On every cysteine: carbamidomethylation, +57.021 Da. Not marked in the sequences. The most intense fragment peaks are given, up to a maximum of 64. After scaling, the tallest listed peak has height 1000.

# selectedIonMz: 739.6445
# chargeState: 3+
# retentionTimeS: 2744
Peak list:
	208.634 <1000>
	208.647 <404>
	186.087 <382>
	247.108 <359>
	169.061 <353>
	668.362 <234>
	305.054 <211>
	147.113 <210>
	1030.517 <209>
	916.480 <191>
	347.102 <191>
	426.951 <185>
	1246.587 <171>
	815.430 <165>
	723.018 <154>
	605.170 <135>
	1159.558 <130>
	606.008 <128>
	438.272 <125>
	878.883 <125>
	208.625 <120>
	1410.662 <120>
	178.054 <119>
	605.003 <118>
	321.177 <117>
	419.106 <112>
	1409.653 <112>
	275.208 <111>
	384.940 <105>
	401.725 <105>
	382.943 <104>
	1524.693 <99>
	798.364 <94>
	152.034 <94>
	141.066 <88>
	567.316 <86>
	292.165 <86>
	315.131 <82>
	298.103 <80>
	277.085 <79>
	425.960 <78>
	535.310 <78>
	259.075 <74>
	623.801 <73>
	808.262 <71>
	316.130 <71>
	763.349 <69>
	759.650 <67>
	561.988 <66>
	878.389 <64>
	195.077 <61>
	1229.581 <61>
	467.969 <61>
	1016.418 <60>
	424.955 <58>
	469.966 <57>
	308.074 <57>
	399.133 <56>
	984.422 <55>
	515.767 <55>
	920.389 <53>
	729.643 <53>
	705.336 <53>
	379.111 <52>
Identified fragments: 147.113 -> y1, 275.208 -> y2, 438.272 -> y3, 567.316 -> y4, 668.362 -> y5, 815.430 -> y6, 916.480 -> y7, 1030.517 -> y8, 515.767 -> y8(2+), 1159.558 -> y9, 1246.587 -> y10, 623.801 -> y10(2+), 1409.653 -> y11, 705.336 -> y11(2+), 1524.693 -> y12, 798.364 -> y13(2+), 878.389 -> y14(2+), 1016.418 -> y16(2+), 186.087 -> b2, 315.131 -> b3, 808.262 -> b7, 1229.581 -> y10-17, 984.422 -> y16-64(2+), 169.061 -> b2-17, 298.103 -> b3-17, 605.170 -> b5-17, 347.102 -> internal-CAD, 379.111 -> internal-M[+15.9949]CA, 1410.662 -> y11 M+1
Proposed sequence: GQEM[+15.9949]CADYSENTFTEYKK
Confidence: 0.99
Modifications: oxidation on M4
Formula: C93H137N23O36S2
Calculated monoisotopic mass: 2215.9038 Da
Mass error: +3.5 ppm
Bond coverage: 16 of 17
Protein match: Vitamin D-binding protein (Gc, P21614)
Organism: Mus musculus
Neutral mass: 2215.912 Da

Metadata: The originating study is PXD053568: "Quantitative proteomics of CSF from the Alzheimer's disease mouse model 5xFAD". This one is from Mus musculus. The study tests how amyloid pathology in the 5xFAD Alzheimer's disease mouse model changes the cerebrospinal fluid proteome, using an improved CSF collection method. CSF from 7-month-old 5xFAD mice and wild-type littermates (n = 5 each) was analysed by label-free LC-MS/MS with both data-dependent and data-independent acquisition. Proteolytic enzyme: trypsin. Acquired on Q Exactive HF with HCD.